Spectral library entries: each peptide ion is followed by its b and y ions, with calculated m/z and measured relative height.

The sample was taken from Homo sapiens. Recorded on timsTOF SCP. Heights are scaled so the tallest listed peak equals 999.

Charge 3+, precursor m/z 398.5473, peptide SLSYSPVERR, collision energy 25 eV
288.155 -> 663 "b3"
331.220 -> 999 "y2"
372.212 -> 504 "y6^2"
453.743 -> 598 "y7^2"
460.263 -> 467 "y3"
497.259 -> 523 "y8^2"
559.331 -> 616 "y4"
656.384 -> 439 "y5"
743.416 -> 215 "y6"

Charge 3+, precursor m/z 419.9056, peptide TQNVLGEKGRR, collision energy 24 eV
258.672 -> 999 "y4^2"
344.156 -> 488 "b3"
351.704 -> 392 "y6^2"
388.242 -> 448 "y3"
408.246 -> 759 "y7^2"
457.780 -> 448 "y8^2"
514.802 -> 431 "y9^2"
578.831 -> 775 "y10^2"
702.401 -> 160 "y6"

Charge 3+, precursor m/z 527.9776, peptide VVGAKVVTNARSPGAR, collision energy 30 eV
244.135 -> 130 "y5^2"
256.166 -> 161 "b3"
303.178 -> 212 "y3"
400.230 -> 203 "y4"
455.298 -> 240 "b5"
465.249 -> 367 "y9^2"
487.262 -> 212 "y5"
514.783 -> 243 "y10^2"
554.366 -> 189 "b6"
564.318 -> 152 "y11^2"
628.365 -> 189 "y12^2"
640.378 -> 189 "b13^2"
643.363 -> 158 "y6"
663.884 -> 183 "y13^2"
692.394 -> 999 "y14^2"
741.929 -> 223 "y15^2"
828.443 -> 248 "y8"
1028.560 -> 93 "y10"